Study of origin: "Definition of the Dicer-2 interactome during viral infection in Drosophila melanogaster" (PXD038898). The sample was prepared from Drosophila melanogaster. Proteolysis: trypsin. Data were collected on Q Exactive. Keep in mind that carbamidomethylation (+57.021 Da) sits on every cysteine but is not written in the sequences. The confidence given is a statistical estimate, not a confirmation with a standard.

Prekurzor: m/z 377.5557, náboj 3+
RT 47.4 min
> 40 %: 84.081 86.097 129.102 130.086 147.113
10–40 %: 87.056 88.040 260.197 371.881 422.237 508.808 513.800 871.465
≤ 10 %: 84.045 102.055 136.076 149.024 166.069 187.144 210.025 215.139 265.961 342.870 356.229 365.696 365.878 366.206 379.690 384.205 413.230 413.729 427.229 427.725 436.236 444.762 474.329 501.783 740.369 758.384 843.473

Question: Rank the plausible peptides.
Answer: NKREETILK (0.99)

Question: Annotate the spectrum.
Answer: 84.045 -> imm(E-H2O), 84.081 -> imm(K-NH3), 86.097 -> imm(L/I), 87.056 -> a1, 102.055 -> imm(E), 129.102 -> y1-H2O, 130.086 -> y1-NH3, 147.113 -> y1, 187.144 -> y3(2+), 215.139 -> TI internal, 260.197 -> y2, 371.881 -> precursor-NH3(3+), 379.690 -> b6(2+), 427.229 -> b7-H2O(2+), 427.725 -> b7-NH3(2+), 436.236 -> b7(2+), 444.762 -> y7(2+), 474.329 -> y4, 508.808 -> y8(2+), 740.369 -> b6-H2O, 758.384 -> b6, 843.473 -> a7, 871.465 -> b7

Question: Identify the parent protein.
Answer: Karyopherin alpha 3 (Kap-alpha3, O76522), residues 36 to 44.